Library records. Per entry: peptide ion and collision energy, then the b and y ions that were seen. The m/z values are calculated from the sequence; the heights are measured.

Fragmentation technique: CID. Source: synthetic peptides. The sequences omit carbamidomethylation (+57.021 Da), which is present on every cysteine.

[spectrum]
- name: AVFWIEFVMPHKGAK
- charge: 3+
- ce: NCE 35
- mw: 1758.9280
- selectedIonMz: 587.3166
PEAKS
'795.419': 999 "y13++"
'721.884': 196 "y12++"
'628.845': 64 "y11++"
'572.303': 52 "y10++"
'318.181': 20 "b3"
'507.781': 17 "y9++"
'384.713': 16 "y7++"
'504.261': 16 "b4"
'171.113': 13 "b2"
'617.345': 8 "b5"
'319.193': 8 "y6++"
'844.953': 7 "y14++"
'768.419': 7 "y7"
'540.325': 7 "y5"
'992.524': 6 "b8"
'637.378': 6 "y6"
'746.387': 5 "b6"
'679.342': 4 "b11++"
'807.419': 4 "b14++"
'434.247': 3 "y8++"
'403.266': 3 "y4"
'270.666': 2 "y5++"
'743.389': 2 "b12++"
'893.456': 1 "b7"
'275.171': 1 "y3"
'1123.564': 1 "b9"
'867.487': 1 "y8"
'1014.555': 1 "y9"
'202.137': 1 "y4++"
'1143.598': 1 "y10"

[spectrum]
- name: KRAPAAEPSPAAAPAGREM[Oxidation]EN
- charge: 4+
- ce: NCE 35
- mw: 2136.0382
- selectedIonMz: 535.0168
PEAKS
'609.833': 999 "b13++"
'460.201': 829 "y8++"
'406.891': 434 "b13+++"
'574.315': 434 "b12++"
'919.394': 242 "y8"
'439.242': 190 "b14+++"
'383.212': 184 "b12+++"
'462.921': 168 "b15+++"
'751.304': 128 "y6"
'495.719': 58 "y9++"
'822.341': 45 "y7"
'576.976': 45 "b18+++"
'538.796': 33 "b11++"
'693.878': 32 "b15++"
'694.282': 32 "y5"
'481.928': 28 "b16+++"
'359.533': 22 "b11+++"
'454.751': 14 "b9++"
'362.709': 12 "b7++"
'707.325': 12 "y14++"
'262.103': 11 "y2"
'724.410': 10 "b7"
'409.139': 10 "y3"
'453.293': 9 "b4"
'595.367': 9 "b6"
'376.156': 8 "y6++"
'503.277': 7 "b10++"
'227.150': 6 "b4++"
'335.854': 6 "b10+++"
'990.431': 4 "y9"
'566.756': 4 "y11++"
'615.283': 3 "y12++"
'411.235': 3 "b8++"
'411.674': 3 "y7++"
'347.645': 2 "y5++"
'658.359': 2 "b14++"
'524.330': 2 "b5"
'262.669': 2 "b5++"
'722.389': 1 "b16++"
'908.495': 1 "b9"
'821.463': 1 "b8"
'891.410': 1 "y18++"
'807.365': 1 "y16++"
'298.187': 1 "b6++"
'199.127': 1 "b6+++"
'1061.468': 1 "y10"
'303.503': 1 "b9+++"
'356.240': 1 "b3"
'285.203': 1 "b2"
'938.478': 1 "b19++"
'1132.505': 1 "y11"
'800.439': 1 "b17++"
'242.142': 1 "b7+++"
'175.448': 1 "b5+++"
'1005.548': 1 "b10"

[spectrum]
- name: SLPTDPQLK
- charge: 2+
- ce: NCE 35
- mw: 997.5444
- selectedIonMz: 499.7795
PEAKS
'399.721': 999 "y7++"
'798.436': 131 "y7"
'201.123': 32 "b2"
'485.308': 16 "y4"
'701.383': 6 "y6"
'600.335': 5 "y5"
'514.251': 5 "b5"
'852.446': 4 "b8"
'399.224': 4 "b4"
'456.263': 2 "y8++"
'298.176': 2 "b3"
'147.113': 1 "y1"
'739.362': 1 "b7"
'260.197': 1 "y2"
'611.304': 1 "b6"
'351.195': 1 "y6++"
'243.158': 1 "y4++"
'388.255': 1 "y3"
'911.520': 1 "y8"

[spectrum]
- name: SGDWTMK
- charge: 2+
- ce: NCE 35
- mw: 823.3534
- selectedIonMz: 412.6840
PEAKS
'680.307': 999 "y5"
'565.280': 851 "y4"
'260.088': 500 "b3"
'379.201': 340 "y3"
'145.061': 311 "b2"
'678.255': 295 "b6"
'737.329': 289 "y6"
'147.113': 267 "y1"
'340.657': 204 "y5++"
'278.153': 176 "y2"
'547.215': 164 "b5"
'446.167': 88 "b4"
'283.144': 31 "y4++"

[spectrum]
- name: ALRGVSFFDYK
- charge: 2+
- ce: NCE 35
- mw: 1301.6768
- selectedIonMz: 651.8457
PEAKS
'993.515': 999 "b9"
'310.176': 397 "y2"
'1156.579': 135 "b10"
'878.488': 82 "b8"
'497.261': 69 "b9++"
'497.319': 69 "b5"
'731.420': 64 "b7"
'425.203': 42 "y3"
'962.462': 38 "y8"
'806.372': 33 "y6"
'572.271': 32 "y4"
'584.352': 26 "b6"
'341.230': 20 "b3"
'719.340': 17 "y5"
'616.327': 10 "y10++"
'559.785': 10 "y9++"
'578.793': 9 "b10++"
'398.251': 7 "b4"
'905.440': 6 "y7"
'481.735': 4 "y8++"
'439.748': 4 "b8++"
'366.214': 4 "b7++"
'1118.563': 3 "y9"
'249.163': 2 "b5++"
'453.224': 2 "y7++"
'360.174': 2 "y5++"
'403.690': 2 "y6++"
'185.128': 1 "b2"

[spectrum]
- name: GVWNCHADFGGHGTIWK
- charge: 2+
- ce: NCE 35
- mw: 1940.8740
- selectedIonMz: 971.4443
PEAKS
'898.392': 999 "b16++"
'1002.516': 936 "y9"
'940.373': 929 "b8"
'1188.580': 498 "y11"
'1117.542': 474 "y10"
'805.352': 473 "b15++"
'1325.639': 450 "y12"
'855.447': 392 "y8"
'1609.696': 354 "b15"
'825.346': 352 "b7"
'1087.441': 329 "b9"
'1338.543': 281 "b12"
'754.309': 264 "b6"
'604.345': 249 "y5"
'748.810': 230 "b14++"
'798.426': 180 "y7"
'743.338': 160 "y13++"
'333.192': 150 "y2"
'741.404': 150 "y6"
'1201.484': 140 "b11"
'1485.669': 122 "y13"
'1144.463': 116 "b10"
'1496.612': 103 "b14"
'663.323': 100 "y12++"
'1395.565': 89 "b13"
'617.250': 81 "b5"
'547.324': 63 "y4"
'446.276': 61 "y3"
'1599.712': 56 "y14"
'669.775': 42 "b12++"
'942.934': 41 "y16++"
'457.219': 38 "b4"
'698.286': 22 "b13++"
'572.735': 18 "b10++"
'343.176': 16 "b3"
'1795.776': 16 "b16"
'1785.791': 8 "y15"
'601.246': 7 "b11++"
'559.275': 4 "y10++"
'544.224': 3 "b9++"
'594.793': 1 "y11++"
'470.690': 1 "b8++"

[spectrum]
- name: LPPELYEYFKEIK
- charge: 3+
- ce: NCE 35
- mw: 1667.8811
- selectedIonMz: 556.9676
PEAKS
'778.406': 999 "y12++"
'705.353': 646 "b11++"
'211.144': 401 "b2"
'260.197': 301 "y2"
'681.353': 109 "y10++"
'414.237': 78 "y6++"
'616.832': 51 "y9++"
'842.429': 42 "b7"
'664.403': 32 "y5"
'827.466': 29 "y6"
'550.324': 25 "b5"
'1152.561': 18 "b9"
'517.334': 18 "y4"
'713.387': 18 "b6"
'956.509': 16 "y7"
'389.239': 16 "y3"
'437.239': 15 "b4"
'640.832': 14 "b10++"
'1005.493': 14 "b8"
'1119.572': 14 "y8"
'761.895': 13 "b12++"
'1232.656': 11 "y9"
'478.758': 8 "y7++"
'1280.656': 8 "b10"
'308.197': 7 "b3"
'332.705': 7 "y5++"
'195.123': 7 "y3++"
'259.171': 3 "y4++"
'1409.699': 1 "b11"
'560.290': 1 "y8++"

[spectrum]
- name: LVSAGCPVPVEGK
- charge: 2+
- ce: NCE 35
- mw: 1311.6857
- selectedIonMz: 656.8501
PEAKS
'725.419': 999 "y7"
'529.298': 818 "y5"
'550.774': 683 "y11++"
'942.471': 505 "y9"
'784.402': 502 "b8"
'1100.541': 430 "y11"
'588.281': 265 "b6"
'885.450': 235 "y8"
'1013.508': 170 "y10"
'1109.566': 133 "b11"
'628.366': 106 "y6"
'980.523': 103 "b10"
'428.250': 93 "b5"
'471.739': 79 "y9++"
'600.308': 71 "y12++"
'333.177': 69 "y3"
'213.160': 51 "b2"
'204.134': 47 "y2"
'300.192': 46 "b3"
'371.229': 43 "b4"
'881.455': 34 "b9"
'443.229': 32 "y8++"
'1166.587': 29 "b12"
'507.258': 25 "y10++"
'432.245': 22 "y4"
'685.334': 16 "b7"
'363.213': 11 "y7++"
'1199.609': 2 "y12"

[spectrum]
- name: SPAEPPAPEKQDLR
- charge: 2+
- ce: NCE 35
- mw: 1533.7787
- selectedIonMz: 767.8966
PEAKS
'575.814': 999 "y10++"
'1150.621': 472 "y10"
'288.203': 284 "y2"
'1247.590': 261 "b12"
'885.479': 114 "y7"
'385.172': 106 "b4"
'1053.569': 101 "y9"
'659.383': 50 "y5"
'640.336': 49 "y11++"
'675.854': 45 "y12++"
'650.314': 39 "b7"
'527.288': 31 "y9++"
'256.129': 29 "b3"
'724.381': 27 "y13++"
'956.516': 25 "y8"
'1279.664': 18 "y11"
'876.410': 17 "b9"
'566.785': 17 "b11++"
'482.225': 15 "b5"
'403.230': 15 "y3"
'443.243': 14 "y7++"
'531.289': 12 "y4"
'1132.563': 11 "b11"
'1360.674': 10 "b13"
'1350.701': 10 "y12"
'478.762': 9 "y8++"
'1004.505': 5 "b10"
'579.277': 5 "b6"
'747.367': 3 "b8"
'788.426': 3 "y6"
'502.756': 2 "b10++"
'624.299': 2 "b12++"

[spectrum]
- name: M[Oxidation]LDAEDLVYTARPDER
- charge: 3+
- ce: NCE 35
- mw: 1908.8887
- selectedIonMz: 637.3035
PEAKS
'825.392': 999 "y14++"
'767.878': 291 "y13++"
'732.360': 171 "y12++"
'667.839': 140 "y11++"
'304.162': 125 "y2"
'881.934': 104 "y15++"
'610.325': 86 "y10++"
'504.249': 81 "y8++"
'553.783': 74 "y9++"
'803.875': 59 "b14++"
'804.344': 56 "b7"
'261.127': 53 "b2"
'376.154': 41 "b3"
'697.835': 41 "b12++"
'447.191': 30 "b4"
'903.413': 27 "b8"
'422.717': 23 "y7++"
'576.233': 21 "b5"
'516.241': 15 "y4"
'691.260': 14 "b6"
'868.396': 9 "b15++"
'1066.476': 8 "b9"
'336.675': 6 "y5++"
'1167.524': 4 "b10"
'672.342': 4 "y5"
'372.193': 4 "y6++"
'746.361': 4 "b13++"
'743.379': 2 "y6"
'844.427': 2 "y7"
'1238.561': 1 "b11"
'419.188': 1 "y3"
'258.624': 1 "y4++"
'1394.662': 1 "b12"
'1106.559': 1 "y9"
'1007.490': 1 "y8"